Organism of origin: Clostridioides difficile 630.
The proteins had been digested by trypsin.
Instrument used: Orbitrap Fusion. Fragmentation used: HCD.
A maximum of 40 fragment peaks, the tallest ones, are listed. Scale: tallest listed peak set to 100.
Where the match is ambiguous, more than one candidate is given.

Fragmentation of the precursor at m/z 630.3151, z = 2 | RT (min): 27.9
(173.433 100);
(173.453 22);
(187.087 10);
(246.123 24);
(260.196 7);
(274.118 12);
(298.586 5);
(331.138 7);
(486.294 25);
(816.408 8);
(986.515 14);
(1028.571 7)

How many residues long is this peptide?
Length: 11 residues.

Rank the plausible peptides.
* SWGLSQDPEIK | firm

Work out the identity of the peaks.
mz,ion
260.196,y2
486.294,y4
816.408,y7
986.515,y9
274.118,b2
331.138,b3
246.123,a2

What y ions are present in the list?
y2, y4, y7 and y9.

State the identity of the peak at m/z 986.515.
At m/z 986.515 the ion is y9, which denotes the last 9 residues (GLSQDPEIK), charge 1+.